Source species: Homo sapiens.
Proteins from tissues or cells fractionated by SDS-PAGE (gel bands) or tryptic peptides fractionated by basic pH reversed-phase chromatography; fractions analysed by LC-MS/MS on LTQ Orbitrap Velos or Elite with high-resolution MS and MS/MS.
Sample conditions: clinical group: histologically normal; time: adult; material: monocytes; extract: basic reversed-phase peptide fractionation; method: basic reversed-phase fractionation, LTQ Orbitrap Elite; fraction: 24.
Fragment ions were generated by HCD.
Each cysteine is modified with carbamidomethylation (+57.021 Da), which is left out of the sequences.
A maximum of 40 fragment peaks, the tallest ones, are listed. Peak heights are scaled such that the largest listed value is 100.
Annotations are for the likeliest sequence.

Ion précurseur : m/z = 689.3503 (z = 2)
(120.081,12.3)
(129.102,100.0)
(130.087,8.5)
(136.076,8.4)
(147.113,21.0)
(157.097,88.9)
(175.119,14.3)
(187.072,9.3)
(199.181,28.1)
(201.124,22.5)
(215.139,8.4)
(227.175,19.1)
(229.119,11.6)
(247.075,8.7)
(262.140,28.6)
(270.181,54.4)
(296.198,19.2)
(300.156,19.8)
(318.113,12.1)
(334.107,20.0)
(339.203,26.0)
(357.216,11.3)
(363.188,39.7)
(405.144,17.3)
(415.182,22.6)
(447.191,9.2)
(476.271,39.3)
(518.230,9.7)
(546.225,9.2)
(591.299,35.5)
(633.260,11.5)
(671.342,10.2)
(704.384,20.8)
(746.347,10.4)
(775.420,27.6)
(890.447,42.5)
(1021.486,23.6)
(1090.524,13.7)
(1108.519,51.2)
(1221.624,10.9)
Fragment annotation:
* 129.10 = a1
* 157.10 = b1
* 270.18 = b2
* 1108.52 = y10
* 890.45 = y8
* 363.19 = y3
* 476.27 = y4
* 591.30 = y5
* 262.14 = y2
* 775.42 = y7
* 339.20 = b3-H2O
* 1021.49 = y9
* 415.18 = int DALD
* 201.12 = int LS
* 147.11 = y1
* 704.38 = y6
* 334.11 = int SMD
* 300.16 = int DAL
* 405.14 = int SMDA
* 318.11 = int MDA
* 229.12 = int LD
* 357.22 = b3
* 187.07 = int DA
* 447.19 = int LSMD
* 247.08 = int MD
* 130.09 = y1-NH3
* 215.14 = int LT
Peptide call: [Carbamyl]-LLSMDALDLTDK
Confidence: confident, 99%
Competing matches: none
Elemental formula: C58H100N14O22S; Calculated mass: 1376.6857 Da; Precursor mass error: +0.2 ppm; Bonds covered: 11 of 11; Measured neutral mass: 1376.686 Da